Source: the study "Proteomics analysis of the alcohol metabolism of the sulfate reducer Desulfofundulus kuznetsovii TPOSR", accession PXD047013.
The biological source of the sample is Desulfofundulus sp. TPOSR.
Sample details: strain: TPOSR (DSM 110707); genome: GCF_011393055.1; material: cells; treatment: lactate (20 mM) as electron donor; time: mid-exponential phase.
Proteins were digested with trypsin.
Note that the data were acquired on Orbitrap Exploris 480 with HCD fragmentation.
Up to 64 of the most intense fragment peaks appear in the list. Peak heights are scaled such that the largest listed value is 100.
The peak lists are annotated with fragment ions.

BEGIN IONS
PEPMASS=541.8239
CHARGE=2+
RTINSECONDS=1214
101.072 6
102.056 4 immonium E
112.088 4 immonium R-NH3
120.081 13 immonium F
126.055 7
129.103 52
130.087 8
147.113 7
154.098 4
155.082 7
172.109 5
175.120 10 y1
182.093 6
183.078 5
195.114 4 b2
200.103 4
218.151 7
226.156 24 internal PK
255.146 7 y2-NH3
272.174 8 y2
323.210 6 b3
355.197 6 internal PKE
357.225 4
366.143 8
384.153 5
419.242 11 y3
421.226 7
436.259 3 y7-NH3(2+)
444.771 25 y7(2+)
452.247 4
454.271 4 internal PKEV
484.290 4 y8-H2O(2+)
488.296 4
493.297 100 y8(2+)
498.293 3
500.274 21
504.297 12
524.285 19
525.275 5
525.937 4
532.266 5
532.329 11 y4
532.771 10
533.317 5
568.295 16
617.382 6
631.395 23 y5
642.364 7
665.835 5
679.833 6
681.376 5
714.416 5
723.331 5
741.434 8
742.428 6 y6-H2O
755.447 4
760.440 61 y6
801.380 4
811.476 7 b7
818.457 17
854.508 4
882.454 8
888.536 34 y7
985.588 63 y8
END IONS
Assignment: PPKEVLFPR (prob. 99%)
PTMs: none; Chemical formula: C52H83N13O12; Monoisotopic mass: 1081.6284 Da; Precursor mass error: +4.5 ppm; Cleavage: one end was not made by the enzyme; Residues whose order the peaks leave open: none